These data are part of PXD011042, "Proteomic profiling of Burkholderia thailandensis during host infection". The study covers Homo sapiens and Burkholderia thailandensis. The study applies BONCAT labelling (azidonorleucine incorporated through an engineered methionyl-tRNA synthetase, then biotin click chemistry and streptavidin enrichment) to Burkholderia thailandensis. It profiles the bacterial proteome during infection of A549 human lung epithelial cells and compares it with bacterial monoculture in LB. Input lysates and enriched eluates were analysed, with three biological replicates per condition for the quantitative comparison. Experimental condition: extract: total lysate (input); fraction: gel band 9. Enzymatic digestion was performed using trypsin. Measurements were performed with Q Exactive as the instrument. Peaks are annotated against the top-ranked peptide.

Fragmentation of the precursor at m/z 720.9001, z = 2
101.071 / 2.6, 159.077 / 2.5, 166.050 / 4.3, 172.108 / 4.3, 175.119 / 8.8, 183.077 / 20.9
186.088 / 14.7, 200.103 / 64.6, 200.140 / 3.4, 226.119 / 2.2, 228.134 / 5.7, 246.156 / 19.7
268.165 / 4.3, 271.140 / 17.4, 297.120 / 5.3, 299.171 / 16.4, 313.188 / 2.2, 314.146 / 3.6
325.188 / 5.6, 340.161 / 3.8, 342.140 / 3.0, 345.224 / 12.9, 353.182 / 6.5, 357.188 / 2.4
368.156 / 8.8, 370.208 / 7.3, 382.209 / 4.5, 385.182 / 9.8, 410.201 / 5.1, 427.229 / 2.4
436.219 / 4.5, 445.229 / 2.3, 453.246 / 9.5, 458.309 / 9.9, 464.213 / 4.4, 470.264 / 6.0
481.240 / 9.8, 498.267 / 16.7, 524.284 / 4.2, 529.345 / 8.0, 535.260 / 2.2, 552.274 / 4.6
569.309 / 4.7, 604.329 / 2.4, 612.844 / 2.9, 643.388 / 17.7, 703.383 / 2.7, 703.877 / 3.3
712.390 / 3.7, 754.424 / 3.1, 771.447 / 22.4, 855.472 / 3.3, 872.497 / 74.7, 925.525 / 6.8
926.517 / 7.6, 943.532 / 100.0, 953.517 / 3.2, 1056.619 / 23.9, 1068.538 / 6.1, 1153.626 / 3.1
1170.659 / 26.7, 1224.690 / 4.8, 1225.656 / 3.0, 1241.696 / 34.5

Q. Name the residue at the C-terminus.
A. Residue: arginine (R).

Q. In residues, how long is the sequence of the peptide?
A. 14 amino acid residues.

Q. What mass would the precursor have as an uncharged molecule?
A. Multiplying (m/z − 1.00728) by 2 gives a neutral mass of 1439.786 Da.

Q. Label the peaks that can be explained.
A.
- imm(Q), 101.07
- a2, 172.11
- y1, 175.12
- b2-NH3, 183.08
- internal AN, 186.09
- b2, 200.10
- internal NL-CO, 200.14
- internal NL, 228.13
- y2, 246.16
- b3, 271.14
- internal ANL, 299.17
- internal QAN, 314.15
- y3, 345.22
- a4, 357.19
- b4-NH3, 368.16
- internal ANLA, 370.21
- b4, 385.18
- internal QANL, 427.23
- y4, 458.31
- b5-NH3, 481.24
- b5, 498.27
- y5, 529.35
- b6-NH3, 552.27
- b6, 569.31
- y12-NH3^2+, 612.84
- y6, 643.39
- precursor-NH3^2+, 712.39
- y7-NH3, 754.42
- y7, 771.45
- y8-NH3, 855.47
- y8, 872.50
- y9-H2O, 925.53
- y9, 943.53
- y10, 1056.62
- y11-NH3, 1153.63
- y11, 1170.66
- y12, 1241.70

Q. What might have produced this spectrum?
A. {"AQANLATQNALVAR": "confident"}